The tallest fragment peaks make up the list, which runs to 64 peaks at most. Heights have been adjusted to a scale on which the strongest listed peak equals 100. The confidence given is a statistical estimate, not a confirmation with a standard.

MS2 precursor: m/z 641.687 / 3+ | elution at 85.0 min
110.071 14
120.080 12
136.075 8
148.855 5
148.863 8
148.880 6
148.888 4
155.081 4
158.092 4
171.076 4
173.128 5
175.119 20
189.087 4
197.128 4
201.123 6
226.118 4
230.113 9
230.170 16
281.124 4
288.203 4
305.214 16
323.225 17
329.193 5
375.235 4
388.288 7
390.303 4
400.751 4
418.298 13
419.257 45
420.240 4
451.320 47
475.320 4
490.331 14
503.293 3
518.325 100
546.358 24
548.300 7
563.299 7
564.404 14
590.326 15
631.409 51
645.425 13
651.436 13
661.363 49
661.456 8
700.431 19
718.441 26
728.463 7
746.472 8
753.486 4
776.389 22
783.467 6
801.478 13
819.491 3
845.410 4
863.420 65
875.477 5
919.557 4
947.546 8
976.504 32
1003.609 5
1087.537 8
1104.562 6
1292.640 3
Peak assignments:
175.119,y1 +R
288.203,y2 +L
375.235,y3 +S
503.293,y4 +Q
590.326,y5 +S
661.363,y6 +A
776.389,y7 +D
863.420,y8 +S
976.504,y9 +L
1104.562,y10 +Q
1292.640,y12 +ST
419.257,b1 +[+304.2071]-N
518.325,b2 +V
631.409,b3 +L
718.441,b4 +S
819.491,b5 +T
947.546,b6 +Q
158.092,y1-NH3
845.410,y8-H2O
1087.537,y10-NH3
700.431,b4-H2O
801.478,b5-H2O
490.331,a2
919.557,a6
171.076,ST-H2O internal
173.128,LS-CO internal
189.087,ST internal
201.123,LS internal
230.113,TQ internal
305.214,tag ion
Peptide call: [+304.2071]-NVLSTQLSDASQSLR
Confidence in the match: 99%
Modified residues: a TMTpro tag on the N-terminus
Theoretical neutral mass: 1922.0394 Da
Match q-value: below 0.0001
Organism: Mus musculus
Neutral mass: 1922.039 Da
Residues whose order the peaks leave open: none

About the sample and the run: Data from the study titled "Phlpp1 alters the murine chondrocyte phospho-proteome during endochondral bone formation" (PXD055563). Material from Mus musculus was analysed. The proteins underwent trypsin digestion. These spectra were measured on Orbitrap Fusion Lumos.